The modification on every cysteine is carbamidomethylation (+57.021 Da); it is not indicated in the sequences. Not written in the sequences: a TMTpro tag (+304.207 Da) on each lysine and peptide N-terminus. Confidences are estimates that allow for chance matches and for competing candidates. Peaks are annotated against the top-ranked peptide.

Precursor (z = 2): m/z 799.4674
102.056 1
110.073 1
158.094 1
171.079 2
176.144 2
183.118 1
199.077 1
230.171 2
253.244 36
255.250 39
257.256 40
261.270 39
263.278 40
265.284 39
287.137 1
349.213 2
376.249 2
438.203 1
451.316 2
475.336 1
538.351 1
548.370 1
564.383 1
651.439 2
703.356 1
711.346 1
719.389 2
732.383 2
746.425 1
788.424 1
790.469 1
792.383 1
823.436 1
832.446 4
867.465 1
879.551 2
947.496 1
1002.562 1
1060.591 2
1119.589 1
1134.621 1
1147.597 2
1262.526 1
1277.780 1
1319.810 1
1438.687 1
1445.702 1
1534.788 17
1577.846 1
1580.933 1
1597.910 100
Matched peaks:
y3 651.439
y5 879.551
y1 451.316
b1 376.249
b4 719.389
b8 1147.597
b7 1060.591
b6 947.496
prec-H2O²⁺ 790.469
y2 538.351
Imm-E 102.056
Candidate peptides:
1) AVEDLDLSK | 90%
PTMs: only the fixed ones; Formula: C58[13C]14H122N12[15N]4O23; Share of listed intensity explained: 4%; Cleavages seen: 5 of 8; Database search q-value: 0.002; Neutral mass: 1596.920 Da; Order taken from the database: V2-D4, L5-D6

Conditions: Derived from Cricetulus griseus. Recorded for this sample: run type: fraction series; strain: CHO-K1 GS; material: cells; extract: tryptic peptides, high pH reversed-phase fraction; fraction: fraction 2. The proteins underwent trypsin digestion. The mass spectrometer was timsTOF Pro.